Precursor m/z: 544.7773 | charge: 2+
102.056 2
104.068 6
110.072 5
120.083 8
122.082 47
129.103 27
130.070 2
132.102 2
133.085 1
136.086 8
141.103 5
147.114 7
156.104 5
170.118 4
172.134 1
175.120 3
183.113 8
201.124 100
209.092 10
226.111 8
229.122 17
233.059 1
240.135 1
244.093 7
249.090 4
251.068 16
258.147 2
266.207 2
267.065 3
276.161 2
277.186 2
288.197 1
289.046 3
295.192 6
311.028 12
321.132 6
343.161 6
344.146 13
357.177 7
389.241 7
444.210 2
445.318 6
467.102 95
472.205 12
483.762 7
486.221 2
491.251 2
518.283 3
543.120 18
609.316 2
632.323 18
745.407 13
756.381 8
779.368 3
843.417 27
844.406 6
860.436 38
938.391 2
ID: DLDINELEK 0.50 or DIDINEIEK 0.50
Leucine and isoleucine cannot be told apart here.
Neutral mass: 1087.540 Da
Annotated peaks, taking the likeliest candidate: y1 +K (147.114), y2 +E (276.161), y3 +L (389.241), y4 +E (518.283), y5 +N (632.323), y6 +I (745.407), y7 +D (860.436), b2 +DL (229.122), b3 +D (344.146), y1-H2O (129.103), y2-H2O (258.147), y7-NH3 (843.417), a2 (201.124), int. DIN (343.161), int. INE (357.177), int. DINE (472.205), int. NELE (486.221), imm. E (102.056)

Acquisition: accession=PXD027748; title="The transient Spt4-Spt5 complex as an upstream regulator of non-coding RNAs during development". The material is from Paramecium tetraurelia. Conditions of this sample: material: whole-cell extract; time: beginning of sexual cycle (meiosis); medium: WGP medium, then starved; extract: anti-FLAG immunoprecipitate. The peptides come from proteins digested with trypsin. Acquisition instrument: Q Exactive.